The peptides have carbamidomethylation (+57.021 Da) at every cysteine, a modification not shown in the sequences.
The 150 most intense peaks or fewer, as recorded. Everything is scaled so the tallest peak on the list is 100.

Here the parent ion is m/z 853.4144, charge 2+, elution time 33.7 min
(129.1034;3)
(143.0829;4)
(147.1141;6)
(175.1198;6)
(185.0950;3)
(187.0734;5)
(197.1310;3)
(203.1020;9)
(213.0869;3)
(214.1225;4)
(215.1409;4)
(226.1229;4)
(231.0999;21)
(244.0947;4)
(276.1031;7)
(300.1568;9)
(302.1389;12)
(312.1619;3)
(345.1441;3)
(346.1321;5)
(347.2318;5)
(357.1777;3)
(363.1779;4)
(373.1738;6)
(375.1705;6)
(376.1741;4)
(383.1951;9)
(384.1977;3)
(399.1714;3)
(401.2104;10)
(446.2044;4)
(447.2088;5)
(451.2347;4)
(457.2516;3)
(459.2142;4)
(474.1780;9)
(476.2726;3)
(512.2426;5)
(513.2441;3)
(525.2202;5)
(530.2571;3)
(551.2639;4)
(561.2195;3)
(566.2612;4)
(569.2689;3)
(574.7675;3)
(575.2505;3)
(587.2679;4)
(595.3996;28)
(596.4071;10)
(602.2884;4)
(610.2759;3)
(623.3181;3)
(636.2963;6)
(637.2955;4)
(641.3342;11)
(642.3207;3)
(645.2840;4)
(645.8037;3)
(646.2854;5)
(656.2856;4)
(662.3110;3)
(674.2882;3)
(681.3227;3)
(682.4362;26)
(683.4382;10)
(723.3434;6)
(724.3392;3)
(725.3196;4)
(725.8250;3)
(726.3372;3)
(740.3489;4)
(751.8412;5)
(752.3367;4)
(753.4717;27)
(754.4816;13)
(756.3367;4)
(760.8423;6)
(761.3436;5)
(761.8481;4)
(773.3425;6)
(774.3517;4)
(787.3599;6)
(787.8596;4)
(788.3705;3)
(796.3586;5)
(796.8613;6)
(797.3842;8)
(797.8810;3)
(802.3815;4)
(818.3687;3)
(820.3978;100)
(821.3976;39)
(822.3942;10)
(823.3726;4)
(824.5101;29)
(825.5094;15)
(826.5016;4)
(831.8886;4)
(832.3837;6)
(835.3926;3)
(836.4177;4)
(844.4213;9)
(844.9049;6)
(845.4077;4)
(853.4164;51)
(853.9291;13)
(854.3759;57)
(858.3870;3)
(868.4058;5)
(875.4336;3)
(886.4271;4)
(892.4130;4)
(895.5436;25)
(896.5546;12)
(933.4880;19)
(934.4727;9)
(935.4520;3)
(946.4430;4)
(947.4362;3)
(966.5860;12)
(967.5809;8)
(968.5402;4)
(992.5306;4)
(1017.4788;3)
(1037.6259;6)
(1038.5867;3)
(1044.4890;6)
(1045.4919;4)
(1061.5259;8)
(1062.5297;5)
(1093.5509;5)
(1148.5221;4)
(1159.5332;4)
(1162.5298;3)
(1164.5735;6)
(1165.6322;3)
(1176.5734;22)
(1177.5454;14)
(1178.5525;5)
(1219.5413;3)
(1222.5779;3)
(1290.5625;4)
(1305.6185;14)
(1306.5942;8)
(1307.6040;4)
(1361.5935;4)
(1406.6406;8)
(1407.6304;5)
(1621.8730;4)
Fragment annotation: 147.1141 y1, 347.2318 y3, 476.2726 y4, 636.2963 y5, 723.3434 y6, 820.3978 y7, 933.4880 y8, 1061.5259 y9, 1176.5734 y10, 1305.6185 y11, 1406.6406 y12, 187.0734 b2, 300.1568 b3, 401.2104 b4, 530.2571 b5, 645.2840 b6, 773.3425 b7, 886.4271 b8, 129.1034 y1-H2O, 802.3815 y7-H2O, 1044.4890 y9-NH3, 1159.5332 y10-NH3, 383.1951 b4-H2O, 512.2426 b5-H2O, 868.4058 b8-H2O, 844.4213 prec-H2O 2+, 844.9049 prec-NH3 2+, 853.4164 prec 2+, 459.2142 internal DLTE, 674.2882 internal PSCESL, 384.1977 b4-H2O M+1, 513.2441 b5-H2O M+1, 637.2955 y5 M+1, 774.3517 b7 M+1, 821.3976 y7 M+1, 822.3942 y7 M+2, 845.4077 prec-NH3 2+ M+1, 1045.4919 y9-NH3 M+1, 1062.5297 y9 M+1
Ranking:
* ADLTEDQLPSCESLK, probability 0.99
Modified residues: only the fixed ones
Elemental formula: C70H116N18O29S
Precursor mass error: +15.6 ppm
Backbone bonds with an ion: 12 of 14
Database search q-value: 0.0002
Protein: Phosphoglycerate mutase 1 (PGAM1, P18669)
Location: 143-157
Specificity: one end was not made by the enzyme

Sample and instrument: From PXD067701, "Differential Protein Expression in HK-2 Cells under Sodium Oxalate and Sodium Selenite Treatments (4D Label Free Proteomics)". The material is from Homo sapiens. The sample: strain: HK-2; material: cells. The digesting enzyme was trypsin. Data were collected with HCD fragmentation on Q Exactive.